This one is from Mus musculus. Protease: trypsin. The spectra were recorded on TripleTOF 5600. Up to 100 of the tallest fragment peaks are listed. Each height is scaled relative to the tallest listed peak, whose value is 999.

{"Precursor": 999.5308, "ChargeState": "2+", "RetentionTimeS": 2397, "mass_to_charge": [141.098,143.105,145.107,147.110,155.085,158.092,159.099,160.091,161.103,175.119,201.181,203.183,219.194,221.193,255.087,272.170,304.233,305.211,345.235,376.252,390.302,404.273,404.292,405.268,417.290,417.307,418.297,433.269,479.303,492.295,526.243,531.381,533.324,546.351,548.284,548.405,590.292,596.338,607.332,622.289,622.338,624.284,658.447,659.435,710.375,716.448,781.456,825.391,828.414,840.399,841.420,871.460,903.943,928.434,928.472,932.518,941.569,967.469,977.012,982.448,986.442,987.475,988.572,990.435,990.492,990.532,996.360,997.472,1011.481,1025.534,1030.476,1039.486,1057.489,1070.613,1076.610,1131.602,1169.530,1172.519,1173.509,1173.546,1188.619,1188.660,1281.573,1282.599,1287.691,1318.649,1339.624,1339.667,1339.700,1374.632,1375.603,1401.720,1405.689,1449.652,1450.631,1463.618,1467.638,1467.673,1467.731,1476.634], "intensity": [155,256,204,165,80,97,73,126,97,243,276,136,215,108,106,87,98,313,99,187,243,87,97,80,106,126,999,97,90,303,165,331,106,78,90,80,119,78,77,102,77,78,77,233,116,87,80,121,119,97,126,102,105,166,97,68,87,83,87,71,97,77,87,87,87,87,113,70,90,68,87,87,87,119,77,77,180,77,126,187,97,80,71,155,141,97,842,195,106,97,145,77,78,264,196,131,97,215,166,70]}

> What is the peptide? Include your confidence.
#1 [+304.2054]-IIQGPQESFSDFVAR - 99%

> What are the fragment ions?
y1	175.119
y4	492.295
y7	841.420
y8	928.434
y9	1057.489
y11	1282.599
y12	1339.624
y13	1467.673
b1	418.297
b2	531.381
b3	659.435
b4	716.448
b6	941.569
b7	1070.613
y1-NH3	158.092
y5-NH3	590.292
y9-H2O	1039.486
y13-H2O	1449.652
y13-NH3	1450.631
b9-NH3	1287.691
a1	390.302
p-H2O²⁺	990.532
whole tag	305.211

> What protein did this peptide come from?
IgE-binding protein (Iap, P03975), residues 364 to 378 (not unique: other genes encoding it, 1).

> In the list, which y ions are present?
y1, y4, y7, y8, y9, y11, y12 and y13.

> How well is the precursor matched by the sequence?
m/z calculated: 999.5335. Resulting error: -2.7 ppm.

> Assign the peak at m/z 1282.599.
mz=1282.599; ion=y11; description=the last 11 residues (PQESFSDFVAR), charge 1+